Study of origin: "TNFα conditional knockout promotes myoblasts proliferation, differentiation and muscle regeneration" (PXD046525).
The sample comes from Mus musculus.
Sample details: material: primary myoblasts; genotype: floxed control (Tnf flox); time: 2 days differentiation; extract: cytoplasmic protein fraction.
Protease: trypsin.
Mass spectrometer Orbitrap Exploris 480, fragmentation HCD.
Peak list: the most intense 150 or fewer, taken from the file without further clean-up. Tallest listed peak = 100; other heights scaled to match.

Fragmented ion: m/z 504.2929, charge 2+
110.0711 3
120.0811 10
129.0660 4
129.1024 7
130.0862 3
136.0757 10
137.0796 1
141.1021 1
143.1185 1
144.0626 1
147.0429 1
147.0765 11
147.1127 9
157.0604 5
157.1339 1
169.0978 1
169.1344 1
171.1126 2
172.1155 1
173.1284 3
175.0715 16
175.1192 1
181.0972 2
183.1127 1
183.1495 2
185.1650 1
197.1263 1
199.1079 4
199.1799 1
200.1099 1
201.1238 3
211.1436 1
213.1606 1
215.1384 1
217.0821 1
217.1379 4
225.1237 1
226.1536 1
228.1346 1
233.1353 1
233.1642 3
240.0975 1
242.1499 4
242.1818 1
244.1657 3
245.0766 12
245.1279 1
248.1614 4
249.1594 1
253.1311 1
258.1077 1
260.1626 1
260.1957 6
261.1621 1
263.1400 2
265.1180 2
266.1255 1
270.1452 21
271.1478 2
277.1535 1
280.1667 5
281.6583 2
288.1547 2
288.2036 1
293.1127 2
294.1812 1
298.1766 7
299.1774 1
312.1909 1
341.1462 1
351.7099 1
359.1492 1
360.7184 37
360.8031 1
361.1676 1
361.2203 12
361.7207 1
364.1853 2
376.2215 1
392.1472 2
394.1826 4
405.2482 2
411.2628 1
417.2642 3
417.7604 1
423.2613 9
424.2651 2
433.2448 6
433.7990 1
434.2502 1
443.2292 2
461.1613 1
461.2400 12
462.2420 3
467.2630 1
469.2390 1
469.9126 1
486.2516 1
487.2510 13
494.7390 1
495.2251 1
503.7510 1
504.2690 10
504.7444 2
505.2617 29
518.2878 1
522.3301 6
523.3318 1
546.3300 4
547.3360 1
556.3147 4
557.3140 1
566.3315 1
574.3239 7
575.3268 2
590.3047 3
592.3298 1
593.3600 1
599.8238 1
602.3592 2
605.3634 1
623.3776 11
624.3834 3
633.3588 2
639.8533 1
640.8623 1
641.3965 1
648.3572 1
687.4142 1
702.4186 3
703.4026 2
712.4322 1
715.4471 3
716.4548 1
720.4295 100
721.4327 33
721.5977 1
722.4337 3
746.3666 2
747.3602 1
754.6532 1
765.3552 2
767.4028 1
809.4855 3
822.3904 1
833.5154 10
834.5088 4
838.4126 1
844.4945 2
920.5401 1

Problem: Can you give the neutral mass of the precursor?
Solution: 1006.571 Da, which is the difference m/z − 1.00728 multiplied by 2.

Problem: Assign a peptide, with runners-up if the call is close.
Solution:
  SSLPTVYLK | 99%

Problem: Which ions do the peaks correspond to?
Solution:
- 720.4295: y6
- 360.7184: y6^2+
- 721.4327: y6 M+1
- 270.1452: b3-H2O
- 175.0715: b2
- 461.2400: internal PTVY
- 361.2203: y6^2+ M+1
- 147.0765: a2
- 623.3776: y5
- 136.0757: Y immonium
- 833.5154: y7
- 147.1127: y1
- 423.2613: y3
- 298.1766: internal SLP
- 574.3239: internal PTVYL
- 129.1024: y1-H2O
- 522.3301: y4
- 260.1957: y2
- 280.1667: internal SLP-H2O
- 157.0604: b2-H2O
- 199.1079: internal PT
- 702.4186: y6-H2O
- 130.0862: y1-NH3
- 417.2642: y7^2+
- 201.1238: internal SL
- 624.3834: y5 M+1
- 173.1284: internal SL-CO
- 722.4337: y6 M+2
- 462.2420: internal PTVY M+1
- 183.1495: internal LP-CO
- 181.0972: internal PT-H2O
- 424.2651: y3 M+1
- 575.3268: internal PTVYL M+1
- 271.1478: b3-H2O M+1
- 703.4026: y6-NH3
- 171.1126: internal PT-CO
- 364.1853: internal TVY
- 263.1400: internal VY
- 288.1547: b3
- 405.2482: y3-H2O
- 249.1594: internal YL-CO
- 376.2215: internal VYL
- 605.3634: y5-H2O
- 920.5401: y8
- 211.1436: internal LP
- 486.2516: b5
- 277.1535: internal YL
- 260.1626: a3
- 361.7207: y6^2+ M+2
- 523.3318: y4 M+1
- 299.1774: internal SLP M+1
- 351.7099: y6-H2O^2+
- 312.1909: y5^2+
- 200.1099: internal PT M+1
- 411.2628: internal LPTV
- 137.0796: Y immonium M+1
- 183.1127: internal SL-H2O

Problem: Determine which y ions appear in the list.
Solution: y1, y2, y3, y4, y5, y6, y7 and y8.

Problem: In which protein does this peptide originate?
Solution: Cathepsin D (Ctsd, P18242), residues 331 to 339; it is shared, with other genes numbering 1.